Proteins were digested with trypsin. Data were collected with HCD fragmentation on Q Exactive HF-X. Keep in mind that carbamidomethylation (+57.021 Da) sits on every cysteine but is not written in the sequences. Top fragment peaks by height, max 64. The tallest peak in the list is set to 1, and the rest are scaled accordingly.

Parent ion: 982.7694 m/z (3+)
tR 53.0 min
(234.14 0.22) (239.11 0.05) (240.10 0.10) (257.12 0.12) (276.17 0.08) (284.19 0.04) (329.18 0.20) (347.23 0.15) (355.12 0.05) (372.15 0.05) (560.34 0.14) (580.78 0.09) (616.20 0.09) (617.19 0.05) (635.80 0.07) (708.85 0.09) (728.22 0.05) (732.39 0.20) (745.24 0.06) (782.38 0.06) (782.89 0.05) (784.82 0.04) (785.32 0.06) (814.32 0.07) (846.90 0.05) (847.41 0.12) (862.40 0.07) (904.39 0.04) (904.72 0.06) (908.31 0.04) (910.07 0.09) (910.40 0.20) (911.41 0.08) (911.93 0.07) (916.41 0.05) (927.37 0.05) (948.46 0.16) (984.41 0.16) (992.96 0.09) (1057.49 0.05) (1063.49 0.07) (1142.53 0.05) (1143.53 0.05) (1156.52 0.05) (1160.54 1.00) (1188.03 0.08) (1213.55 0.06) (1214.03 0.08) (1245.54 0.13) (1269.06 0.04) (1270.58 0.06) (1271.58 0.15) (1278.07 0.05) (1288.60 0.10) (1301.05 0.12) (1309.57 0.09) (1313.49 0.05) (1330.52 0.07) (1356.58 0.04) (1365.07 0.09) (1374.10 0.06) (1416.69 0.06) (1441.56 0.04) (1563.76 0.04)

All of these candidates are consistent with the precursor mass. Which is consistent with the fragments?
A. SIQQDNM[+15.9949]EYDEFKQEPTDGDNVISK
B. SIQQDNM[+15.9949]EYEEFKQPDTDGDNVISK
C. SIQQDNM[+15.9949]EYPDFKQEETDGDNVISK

The answer is B.

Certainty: 0.99
Matched peaks:
1160.54: y11
234.14: y2
732.39: y7
329.18: b3
948.46: y9
1271.58: y12-NH3
347.23: y3
560.34: y5
1245.54: y21²⁺
1301.05: y22-NH3²⁺
257.12: int(QQ)
847.41: y8
1288.60: y12
580.78: y11²⁺
1309.57: y22²⁺
708.85: y13²⁺
1365.07: y23-NH3²⁺
992.96: y17²⁺
1188.03: y20²⁺
276.17: int(FK)
635.80: y12-H2O²⁺
1063.49: y10
1270.58: y12-H2O
1416.69: y13
782.38: y14²⁺
846.90: y15²⁺
372.15: int(QQD)
1143.53: y11-NH3
1142.53: y11-H2O
1563.76: y14